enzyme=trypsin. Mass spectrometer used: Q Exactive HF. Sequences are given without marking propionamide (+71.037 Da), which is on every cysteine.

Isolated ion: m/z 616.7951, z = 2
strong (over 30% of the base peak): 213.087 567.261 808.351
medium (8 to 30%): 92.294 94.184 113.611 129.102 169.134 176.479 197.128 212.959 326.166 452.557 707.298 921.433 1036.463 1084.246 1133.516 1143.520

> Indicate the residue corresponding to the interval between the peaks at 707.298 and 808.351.
The peaks are 101.053 apart, matching threonine (T) with residue mass 101.048.

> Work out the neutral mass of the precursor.
Take the m/z, subtract 1.00728, multiply what remains by 2, and you get 1231.576 Da.

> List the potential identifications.
VPDITECQEK
Estimated probability: 99%

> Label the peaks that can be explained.
129.10: y1-H2O; 169.13: a2; 197.13: b2; 213.09: internal PD; 567.26: y9++; 707.30: y5; 808.35: y6; 921.43: y7; 1036.46: y8; 1133.52: y9

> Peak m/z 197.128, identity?
What appears at m/z 197.128 is b2, namely the first 2 residues (VP), charge 1+.